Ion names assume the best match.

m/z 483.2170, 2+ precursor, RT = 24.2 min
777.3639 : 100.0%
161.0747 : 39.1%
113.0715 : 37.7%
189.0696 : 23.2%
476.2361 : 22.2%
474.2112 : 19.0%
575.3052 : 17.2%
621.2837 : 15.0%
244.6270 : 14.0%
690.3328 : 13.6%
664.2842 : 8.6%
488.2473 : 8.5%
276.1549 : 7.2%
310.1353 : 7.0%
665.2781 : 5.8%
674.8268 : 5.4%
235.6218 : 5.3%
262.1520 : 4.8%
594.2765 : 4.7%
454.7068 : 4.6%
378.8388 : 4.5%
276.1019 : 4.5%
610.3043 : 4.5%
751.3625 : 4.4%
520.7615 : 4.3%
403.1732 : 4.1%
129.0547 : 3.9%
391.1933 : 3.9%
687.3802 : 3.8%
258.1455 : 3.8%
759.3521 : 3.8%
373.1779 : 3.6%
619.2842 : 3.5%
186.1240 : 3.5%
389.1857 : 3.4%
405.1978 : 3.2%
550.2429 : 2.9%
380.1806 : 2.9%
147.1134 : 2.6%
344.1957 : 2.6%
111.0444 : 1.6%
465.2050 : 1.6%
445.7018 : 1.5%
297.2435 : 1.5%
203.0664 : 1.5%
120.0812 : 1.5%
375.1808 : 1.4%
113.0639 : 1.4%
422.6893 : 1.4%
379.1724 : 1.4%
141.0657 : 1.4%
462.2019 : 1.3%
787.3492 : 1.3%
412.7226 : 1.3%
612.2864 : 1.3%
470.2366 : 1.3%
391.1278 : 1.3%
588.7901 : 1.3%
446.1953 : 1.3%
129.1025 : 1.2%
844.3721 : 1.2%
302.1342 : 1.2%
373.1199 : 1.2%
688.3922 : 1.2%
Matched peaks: 147.1134 -> y1, 276.1549 -> y2, 405.1978 -> y3, 476.2361 -> y4, 575.3052 -> y5, 690.3328 -> y6, 777.3639 -> y7, 389.1857 -> y7²⁺, 454.7068 -> y8²⁺, 189.0696 -> b2, 276.1019 -> b3, 391.1278 -> b4, 129.1025 -> y1-H2O, 258.1455 -> y2-H2O, 759.3521 -> y7-H2O, 380.1806 -> y7-H2O²⁺, 445.7018 -> y8-H2O²⁺, 446.1953 -> y8-NH3²⁺, 373.1199 -> b4-H2O, 161.0747 -> a2, 474.2112 -> parent-H2O²⁺, 203.0664 -> internal SD, 302.1342 -> internal SDV
Peptide candidates:
#1 GMSDVAQ[+0.9840]EK [confident, 99%]
PTMs: deamidation on Q7; Chemical formula: C38H64N10O17S; Mass error: +2.4 ppm; Intensity explained: 60%; Protein: Protein flightless-1 homolog (FLII, Q13045); Residues whose order the peaks leave open: none

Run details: organism=Homo sapiens. Proteins were proteolysed with trypsin. The peptide ions were fragmented by HCD.